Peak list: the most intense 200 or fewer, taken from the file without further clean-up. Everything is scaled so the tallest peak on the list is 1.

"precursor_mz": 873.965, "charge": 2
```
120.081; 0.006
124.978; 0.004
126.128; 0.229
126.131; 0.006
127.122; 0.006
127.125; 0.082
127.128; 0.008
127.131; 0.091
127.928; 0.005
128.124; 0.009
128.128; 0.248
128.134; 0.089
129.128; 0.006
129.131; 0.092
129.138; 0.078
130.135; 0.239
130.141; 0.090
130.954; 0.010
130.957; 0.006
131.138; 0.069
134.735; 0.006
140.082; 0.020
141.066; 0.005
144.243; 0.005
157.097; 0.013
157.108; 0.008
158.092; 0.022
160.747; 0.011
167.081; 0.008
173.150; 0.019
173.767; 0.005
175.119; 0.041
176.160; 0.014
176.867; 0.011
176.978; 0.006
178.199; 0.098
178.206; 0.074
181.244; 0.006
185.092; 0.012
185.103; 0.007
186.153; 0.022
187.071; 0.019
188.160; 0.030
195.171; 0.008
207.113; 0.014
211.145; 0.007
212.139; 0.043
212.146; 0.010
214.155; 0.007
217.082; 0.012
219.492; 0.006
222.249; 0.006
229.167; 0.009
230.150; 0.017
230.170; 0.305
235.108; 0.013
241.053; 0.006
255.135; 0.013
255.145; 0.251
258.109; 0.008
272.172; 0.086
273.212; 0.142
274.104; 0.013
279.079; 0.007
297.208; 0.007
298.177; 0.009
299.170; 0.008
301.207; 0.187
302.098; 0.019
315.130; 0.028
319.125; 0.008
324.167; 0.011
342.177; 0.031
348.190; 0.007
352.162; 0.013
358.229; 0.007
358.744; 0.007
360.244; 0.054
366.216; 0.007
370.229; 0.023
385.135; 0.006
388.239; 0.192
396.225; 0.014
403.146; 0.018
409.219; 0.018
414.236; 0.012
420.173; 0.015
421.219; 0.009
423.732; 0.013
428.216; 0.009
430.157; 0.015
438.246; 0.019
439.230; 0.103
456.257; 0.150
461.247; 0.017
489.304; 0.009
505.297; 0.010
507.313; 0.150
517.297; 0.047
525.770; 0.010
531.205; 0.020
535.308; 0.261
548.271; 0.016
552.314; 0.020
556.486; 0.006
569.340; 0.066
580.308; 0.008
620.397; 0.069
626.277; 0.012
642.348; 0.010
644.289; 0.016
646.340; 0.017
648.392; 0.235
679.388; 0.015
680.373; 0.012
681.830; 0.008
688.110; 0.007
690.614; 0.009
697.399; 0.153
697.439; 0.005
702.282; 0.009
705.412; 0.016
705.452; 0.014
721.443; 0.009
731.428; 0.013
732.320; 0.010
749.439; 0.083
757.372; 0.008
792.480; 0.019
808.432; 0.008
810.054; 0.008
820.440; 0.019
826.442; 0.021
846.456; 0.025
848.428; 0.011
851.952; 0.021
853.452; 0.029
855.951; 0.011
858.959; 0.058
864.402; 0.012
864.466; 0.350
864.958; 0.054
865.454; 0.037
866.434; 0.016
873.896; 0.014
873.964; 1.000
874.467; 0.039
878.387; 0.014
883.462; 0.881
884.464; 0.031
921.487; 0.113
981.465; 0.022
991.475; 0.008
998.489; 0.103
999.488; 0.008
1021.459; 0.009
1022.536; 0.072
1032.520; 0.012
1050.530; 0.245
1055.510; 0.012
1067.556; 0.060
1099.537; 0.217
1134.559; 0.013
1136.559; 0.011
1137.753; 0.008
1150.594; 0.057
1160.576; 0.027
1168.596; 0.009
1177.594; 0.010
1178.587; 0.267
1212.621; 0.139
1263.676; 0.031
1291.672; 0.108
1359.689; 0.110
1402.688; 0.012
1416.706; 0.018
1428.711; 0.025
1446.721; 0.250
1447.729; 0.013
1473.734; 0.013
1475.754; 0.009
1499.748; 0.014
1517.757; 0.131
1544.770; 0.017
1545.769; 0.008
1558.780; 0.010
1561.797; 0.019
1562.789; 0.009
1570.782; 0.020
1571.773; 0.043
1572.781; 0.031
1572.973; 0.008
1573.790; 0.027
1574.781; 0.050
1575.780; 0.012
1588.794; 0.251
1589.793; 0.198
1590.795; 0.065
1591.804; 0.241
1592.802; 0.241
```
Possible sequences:
* [+229.1629]-ASFITDGEQLPSPR | 99%
Molecular formula: C74[13C]4H124N19[15N]O25; Calculated mass: 1745.9151 Da; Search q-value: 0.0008; Protein's organism: Mus musculus; Neutral mass: 1745.915 Da
Annotated peaks:
| m/z | ion |
|---|---|
| 120.081 | F immonium |
| 126.128 | reporter ion |
| 126.131 | reporter ion |
| 127.122 | reporter ion |
| 127.125 | reporter ion |
| 127.128 | reporter ion |
| 127.131 | reporter ion |
| 128.124 | reporter ion |
| 128.128 | reporter ion |
| 128.134 | reporter ion |
| 129.128 | reporter ion |
| 129.131 | reporter ion |
| 129.138 | reporter ion |
| 130.135 | reporter ion |
| 130.141 | reporter ion |
| 131.138 | reporter ion |
| 157.097 | internal PS-CO |
| 157.108 | y1-H2O+ |
| 158.092 | y1-NH3+ |
| 167.081 | internal PS-H2O |
| 175.119 | y1+ |
| 185.092 | internal PS |
| 187.071 | internal GE |
| 207.113 | internal SF-CO |
| 211.145 | internal LP |
| 217.082 | internal TD |
| 230.170 | intact tag |
| 235.108 | internal SF |
| 255.145 | y2-NH3+ |
| 258.109 | internal EQ |
| 272.172 | y2+ |
| 273.212 | a1+ |
| 274.104 | internal TDG |
| 298.177 | internal LPS |
| 301.207 | b1+ |
| 302.098 | internal DGE |
| 315.130 | internal GEQ |
| 342.177 | y3-NH3+ |
| 348.190 | internal SFI |
| 360.244 | a2+ |
| 370.229 | b2-H2O+ |
| 388.239 | b2+ |
| 403.146 | internal TDGE |
| 428.216 | internal GEQL |
| 430.157 | internal DGEQ |
| 438.246 | y4-H2O+ |
| 439.230 | y4-NH3+ |
| 456.257 | y4+ |
| 507.313 | a3+ |
| 517.297 | b3-H2O+ |
| 535.308 | b3+ |
| 552.314 | y5-NH3+ |
| 569.340 | y5+ |
| 620.397 | a4+ |
| 648.392 | b4+ |
| 679.388 | y6-H2O+ |
| 680.373 | y6-NH3+ |
| 697.399 | y6+ |
| 721.443 | a5+ |
| 731.428 | b5-H2O+ |
| 749.439 | b5+ |
| 808.432 | y7-H2O+ |
| 826.442 | y7+ |
| 846.456 | b6-H2O+ |
| 864.466 | b6+ |
| 866.434 | y8-NH3+ |
| 873.964 | prec++ |
| 874.467 | prec++ M+1 |
| 883.462 | y8+ |
| 884.464 | y8+ M+1 |
| 921.487 | b7+ |
| 981.465 | y9-NH3+ |
| 998.489 | y9+ |
| 999.488 | y9+ M+1 |
| 1022.536 | a8+ |
| 1032.520 | b8-H2O+ |
| 1050.530 | b8+ |
| 1099.537 | y10+ |
| 1150.594 | a9+ |
| 1160.576 | b9-H2O+ |
| 1178.587 | b9+ |
| 1212.621 | y11+ |
| 1263.676 | a10+ |
| 1291.672 | b10+ |
| 1359.689 | y12+ |
| 1428.711 | y13-H2O+ |
| 1446.721 | y13+ |
| 1447.729 | y13+ M+1 |
| 1475.754 | b12+ |

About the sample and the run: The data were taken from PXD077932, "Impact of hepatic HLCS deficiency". The sample was obtained from Mus musculus. Conditions of this sample: run type: fraction series; material: liver; genotype: Hlcs floxed; time: 24 h fasted; tmt mix: eGFP-injected control and iCre-injected Hlcs liver knockout; fraction: 13. Proteins were digested with trypsin. Fragmentation was carried out by HCD, with Orbitrap Fusion Lumos as the instrument.